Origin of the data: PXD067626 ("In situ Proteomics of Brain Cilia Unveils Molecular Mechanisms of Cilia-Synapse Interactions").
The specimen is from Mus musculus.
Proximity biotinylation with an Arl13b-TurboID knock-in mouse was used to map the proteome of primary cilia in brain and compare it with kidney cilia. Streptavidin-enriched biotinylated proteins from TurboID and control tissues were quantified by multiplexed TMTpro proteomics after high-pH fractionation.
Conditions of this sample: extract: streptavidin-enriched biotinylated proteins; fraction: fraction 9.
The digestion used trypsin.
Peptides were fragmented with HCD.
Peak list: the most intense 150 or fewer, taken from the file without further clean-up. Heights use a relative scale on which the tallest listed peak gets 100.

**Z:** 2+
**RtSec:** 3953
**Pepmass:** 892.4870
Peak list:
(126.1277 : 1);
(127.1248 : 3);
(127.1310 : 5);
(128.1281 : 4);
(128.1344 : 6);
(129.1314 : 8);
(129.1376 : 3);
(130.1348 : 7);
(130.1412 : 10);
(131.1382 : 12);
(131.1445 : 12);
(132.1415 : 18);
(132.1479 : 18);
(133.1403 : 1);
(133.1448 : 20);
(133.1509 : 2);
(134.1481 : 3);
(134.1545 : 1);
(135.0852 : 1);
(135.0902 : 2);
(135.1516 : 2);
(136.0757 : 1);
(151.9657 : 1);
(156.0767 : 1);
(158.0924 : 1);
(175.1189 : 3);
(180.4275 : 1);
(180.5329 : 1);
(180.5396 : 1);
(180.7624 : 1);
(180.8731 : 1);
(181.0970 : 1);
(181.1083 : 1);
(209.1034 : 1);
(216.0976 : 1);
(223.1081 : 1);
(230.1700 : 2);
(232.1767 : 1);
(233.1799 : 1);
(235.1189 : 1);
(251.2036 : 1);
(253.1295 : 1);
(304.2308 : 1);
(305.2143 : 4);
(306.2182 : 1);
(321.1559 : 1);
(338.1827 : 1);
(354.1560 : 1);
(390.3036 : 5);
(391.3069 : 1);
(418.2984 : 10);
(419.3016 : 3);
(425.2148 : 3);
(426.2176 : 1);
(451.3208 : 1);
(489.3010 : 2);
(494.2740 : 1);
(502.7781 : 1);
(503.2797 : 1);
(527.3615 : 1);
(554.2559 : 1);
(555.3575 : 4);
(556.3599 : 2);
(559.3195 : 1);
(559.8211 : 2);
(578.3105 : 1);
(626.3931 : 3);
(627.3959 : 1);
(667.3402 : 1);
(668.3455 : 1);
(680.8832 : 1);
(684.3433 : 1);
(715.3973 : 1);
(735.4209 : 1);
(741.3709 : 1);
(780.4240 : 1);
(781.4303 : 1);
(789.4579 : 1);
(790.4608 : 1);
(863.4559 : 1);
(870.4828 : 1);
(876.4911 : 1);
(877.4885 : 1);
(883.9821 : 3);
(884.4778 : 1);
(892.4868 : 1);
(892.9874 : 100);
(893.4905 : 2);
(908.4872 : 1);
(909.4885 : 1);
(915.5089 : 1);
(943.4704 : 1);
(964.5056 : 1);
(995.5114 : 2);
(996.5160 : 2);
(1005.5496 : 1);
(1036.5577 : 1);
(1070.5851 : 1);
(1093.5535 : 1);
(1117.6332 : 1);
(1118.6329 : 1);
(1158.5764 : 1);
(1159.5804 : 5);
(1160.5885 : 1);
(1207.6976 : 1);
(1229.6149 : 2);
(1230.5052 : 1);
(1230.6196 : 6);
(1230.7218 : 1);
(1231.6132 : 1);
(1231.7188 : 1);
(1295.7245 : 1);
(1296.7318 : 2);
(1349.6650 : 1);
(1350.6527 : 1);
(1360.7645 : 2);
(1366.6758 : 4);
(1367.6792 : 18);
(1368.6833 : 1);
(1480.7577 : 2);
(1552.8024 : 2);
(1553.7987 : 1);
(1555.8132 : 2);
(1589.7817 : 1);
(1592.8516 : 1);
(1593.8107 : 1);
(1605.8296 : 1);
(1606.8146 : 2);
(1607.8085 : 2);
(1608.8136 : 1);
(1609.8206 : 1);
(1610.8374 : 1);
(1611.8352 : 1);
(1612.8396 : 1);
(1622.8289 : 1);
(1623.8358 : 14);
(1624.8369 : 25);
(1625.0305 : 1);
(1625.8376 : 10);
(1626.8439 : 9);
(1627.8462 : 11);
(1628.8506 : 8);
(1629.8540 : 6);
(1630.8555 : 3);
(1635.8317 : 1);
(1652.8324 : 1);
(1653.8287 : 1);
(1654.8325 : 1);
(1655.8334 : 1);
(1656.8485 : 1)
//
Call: (tmtpro)-IHAYSQLLESYR (confidence 99%)
Theoretical neutral mass: 1782.9589 Da | Matched intensity: 40% | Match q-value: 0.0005 | Observed mass: 1782.959 Da
Peaks accounted for:
reporter ion: 133.1448
reporter ion: 132.1415
reporter ion: 132.1479
reporter ion: 131.1382
reporter ion: 131.1445
reporter ion: 130.1412
b_1: 418.2984
reporter ion: 129.1314
reporter ion: 130.1348
reporter ion: 128.1344
reporter ion: 127.1310
a_1: 390.3036
y_11: 1366.6758
whole tag: 305.2143
reporter ion: 128.1281
b_2: 555.3575
y_1: 175.1189
reporter ion: 127.1248
reporter ion: 129.1376
y_3: 425.2148
b_1 isotope: 419.3016
reporter ion: 134.1481
b_3: 626.3931
y_10: 1229.6149
reporter ion: 133.1509
reporter ion: 135.1516
y_8: 995.5114
b_2 isotope: 556.3599
reporter ion: 134.1545
y_9: 1158.5764
reporter ion: 126.1277
b_6++ isotope: 503.2797
b_6++: 502.7781
a_2: 527.3615
b_7 isotope: 1118.6329
a_1 isotope: 391.3069
y_5: 667.3402
y_4: 554.2559
b_7++: 559.3195
b_3 isotope: 627.3959
imm. Y: 136.0757
b_7: 1117.6332
b_4: 789.4579
y_3 isotope: 426.2176
y_1-NH3: 158.0924
y_2: 338.1827
y_2-NH3: 321.1559
b_5: 876.4911
prec++: 892.4868
y_6: 780.4240
whole tag isotope: 306.2182
reporter ion: 133.1403
y_5 isotope: 668.3455
y_7: 908.4872
b_5 isotope: 877.4885
b_8: 1230.7218